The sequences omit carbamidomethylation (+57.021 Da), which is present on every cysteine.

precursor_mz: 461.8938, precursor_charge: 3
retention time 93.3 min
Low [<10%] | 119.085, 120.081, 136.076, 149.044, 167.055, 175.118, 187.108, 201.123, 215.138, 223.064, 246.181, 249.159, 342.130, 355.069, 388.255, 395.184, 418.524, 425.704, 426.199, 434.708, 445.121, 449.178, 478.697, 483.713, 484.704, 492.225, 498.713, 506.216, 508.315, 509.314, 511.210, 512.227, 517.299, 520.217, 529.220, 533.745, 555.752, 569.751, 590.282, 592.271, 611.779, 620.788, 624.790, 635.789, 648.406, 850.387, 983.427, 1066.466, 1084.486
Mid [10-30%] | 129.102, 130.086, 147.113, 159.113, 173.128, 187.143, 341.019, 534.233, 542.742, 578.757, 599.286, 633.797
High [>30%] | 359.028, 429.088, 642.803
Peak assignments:
ion	m/z
y1+ +K	147.11
y2+ +V	246.18
y3++ +A	159.11
y4+ +A	388.26
y5+ +E	517.30
y8++ +E[Cation:Ca]AI	434.71
y9+ +D	983.43
y9++	492.23
y10+ +T	1084.49
y10++	542.74
y11++ +I	599.29
y12++ +S	642.80
b2+ +VS	187.11
y1-H2O+	129.10
y1-NH3+	130.09
y8-H2O++	425.70
y8-NH3++	426.20
y9-NH3++	483.71
y10-H2O+	1066.47
y10-H2O++	533.75
y10-NH3++	534.23
y11-H2O++	590.28
y12-H2O++	633.80
Plausible peptides:
1. VSITDEAIEAAVK and a calcium ion in place of two protons (+37.947 Da), position not fixed by the fragments	90%
Protein match: ClpC (BATR1942_19040, A0ABN3ZFB9); Protein positions: 364-376; Precursor neutral mass: 1382.660 Da

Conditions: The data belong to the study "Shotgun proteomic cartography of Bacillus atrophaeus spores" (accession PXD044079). Species sampled: Bacillus atrophaeus ATCC 9372. Shotgun proteomics was used to catalogue the proteome of Bacillus atrophaeus spores, a biological indicator used to test decontamination procedures. Four spore protein samples were analysed. The sample: strain: ATCC 9372; material: spores; extract: SDS-PAGE single band, trypsin digest. Cleavage enzyme: trypsin. Data acquired on Q Exactive HF.